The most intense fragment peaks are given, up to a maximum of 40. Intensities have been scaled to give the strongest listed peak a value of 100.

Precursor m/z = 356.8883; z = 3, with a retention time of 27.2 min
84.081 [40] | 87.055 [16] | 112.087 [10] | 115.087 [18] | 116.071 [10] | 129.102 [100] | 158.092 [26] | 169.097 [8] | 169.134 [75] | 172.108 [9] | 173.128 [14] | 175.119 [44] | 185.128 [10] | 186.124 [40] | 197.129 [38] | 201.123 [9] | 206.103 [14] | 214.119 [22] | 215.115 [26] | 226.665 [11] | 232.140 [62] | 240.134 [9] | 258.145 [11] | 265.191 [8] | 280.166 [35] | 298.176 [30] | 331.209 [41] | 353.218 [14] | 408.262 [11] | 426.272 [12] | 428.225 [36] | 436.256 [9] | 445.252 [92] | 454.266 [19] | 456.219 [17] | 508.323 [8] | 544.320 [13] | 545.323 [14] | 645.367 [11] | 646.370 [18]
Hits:
1. VKPVTVNVGR, 98%
Calculated mass: 1067.6451 Da | Precursor error: -1.9 ppm | Matched intensity: 49% | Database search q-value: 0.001 | Specificity: one end was not made by the enzyme | Order not shown by the fragments: V1-V4
Marked peaks: [(175.119, "y1+"), (232.140, "y2+"), (331.209, "y3+"), (445.252, "y4+"), (544.320, "y5+"), (645.367, "y6+"), (158.092, "y1-NH3+"), (215.115, "y2-NH3+"), (428.225, "y4-NH3+"), (280.166, "internal PVT-H2O"), (298.176, "internal PVT"), (426.272, "internal KPVT"), (84.081, "immonium K-NH3"), (87.055, "immonium N"), (112.087, "immonium R-NH3")]

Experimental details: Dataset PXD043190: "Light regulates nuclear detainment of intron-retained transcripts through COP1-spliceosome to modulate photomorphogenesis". The specimen is from Arabidopsis thaliana. The digestion used trypsin. Fragmentation by HCD; spectra measured on Orbitrap Fusion.